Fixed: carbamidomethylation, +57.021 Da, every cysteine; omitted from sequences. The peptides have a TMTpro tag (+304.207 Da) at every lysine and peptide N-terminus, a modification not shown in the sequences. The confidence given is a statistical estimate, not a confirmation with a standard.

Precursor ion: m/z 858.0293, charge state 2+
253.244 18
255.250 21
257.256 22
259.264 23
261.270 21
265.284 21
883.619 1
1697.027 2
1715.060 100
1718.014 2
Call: AVNQDKK
ID confidence: 60%
Measured neutral mass: 1714.044 Da
Fragment ions: 883.619 y2 | 1715.060 parent

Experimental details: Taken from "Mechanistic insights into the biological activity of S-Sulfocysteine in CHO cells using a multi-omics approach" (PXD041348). The specimen is from Cricetulus griseus. Sample conditions: run type: fraction series; strain: CHO-K1 GS; material: cells; extract: tryptic peptides, high pH reversed-phase fraction; fraction: fraction 3. Proteins were subjected to digestion with trypsin. Instrument of acquisition: timsTOF Pro.